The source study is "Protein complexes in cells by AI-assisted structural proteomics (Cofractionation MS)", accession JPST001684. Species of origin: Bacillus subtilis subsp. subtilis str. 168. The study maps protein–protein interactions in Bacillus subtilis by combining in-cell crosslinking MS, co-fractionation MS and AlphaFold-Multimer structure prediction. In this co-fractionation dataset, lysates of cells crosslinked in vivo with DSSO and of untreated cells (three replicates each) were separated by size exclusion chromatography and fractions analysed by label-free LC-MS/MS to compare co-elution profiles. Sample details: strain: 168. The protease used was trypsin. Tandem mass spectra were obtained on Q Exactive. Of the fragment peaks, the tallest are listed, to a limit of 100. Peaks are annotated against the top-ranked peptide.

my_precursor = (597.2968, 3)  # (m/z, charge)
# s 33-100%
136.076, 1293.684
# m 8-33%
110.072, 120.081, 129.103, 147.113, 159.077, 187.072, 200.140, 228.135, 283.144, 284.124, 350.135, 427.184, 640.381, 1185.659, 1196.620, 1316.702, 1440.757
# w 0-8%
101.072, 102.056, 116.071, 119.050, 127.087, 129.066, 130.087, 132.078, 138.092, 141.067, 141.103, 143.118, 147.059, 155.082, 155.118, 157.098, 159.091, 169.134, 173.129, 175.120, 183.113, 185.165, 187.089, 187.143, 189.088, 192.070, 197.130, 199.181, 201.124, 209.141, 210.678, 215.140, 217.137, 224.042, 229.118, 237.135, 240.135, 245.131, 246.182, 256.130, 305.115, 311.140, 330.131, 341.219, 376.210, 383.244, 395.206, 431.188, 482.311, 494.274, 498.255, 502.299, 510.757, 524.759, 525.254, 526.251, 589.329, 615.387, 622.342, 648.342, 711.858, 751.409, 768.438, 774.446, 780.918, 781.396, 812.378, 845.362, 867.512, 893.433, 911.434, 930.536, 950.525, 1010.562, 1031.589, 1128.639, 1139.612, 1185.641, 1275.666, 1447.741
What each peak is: y1+ +K = 147.113; y2+ +V = 246.182; y3+ +H = 383.244; y4+ +V = 482.311; y6+ +GT = 640.381; y7+ +Q = 768.438; y8+ +V = 867.512; y9+ +E(+14.02) = 1010.562; y10+ +E = 1139.612; y11+ +G = 1196.620; y12+ +P = 1293.684; y13+ +F = 1440.757; b2+ +DA = 187.072; b3+ +Y = 350.135; y1-H2O+ = 129.103; y1-NH3+ = 130.087; y7-NH3+ = 751.409; y7-NH3++ = 376.210; y12-H2O+ = 1275.666; a2+ = 159.077; int PG-CO = 127.087; int PG = 155.082; int TV-CO = 173.129; int TV-H2O = 183.113; int VQ-CO = 200.140; int TV = 201.124; int VH-CO = 209.141; int FP-CO = 217.137; int VQ = 228.135; int VH = 237.135; int FP = 245.131; int YF-CO = 283.144; int PGE = 284.124; int YF = 311.140; int GEE(+14.02) = 330.131; int GTVH = 395.206; int PGEE(+14.02) = 427.184; int PGEE(+14.02)V = 526.251; immonium Q = 101.072; immonium E = 102.056; immonium H = 110.072; immonium F = 120.081; immonium Y = 136.076
Possible peptides:
1) DAYFPGEE(+14.02)VQGTVHVK | fairly high, 85%
2) DAYFPGE(+14.02)EVQGTVHVK | very low, 5%
PTMs: methylation on E8 | Formula: C81H120N20O26 | Calculated monoisotopic mass: 1788.8683 Da | Bond coverage: 13 of 15 | Source protein: Sporulation-control protein spo0M (spo0M, P71088) | Residues: 25-40 | Taxon: Bacillus subtilis | Observed mass: 1788.869 Da | Stretches of unproven order: D1-A2, G11-T12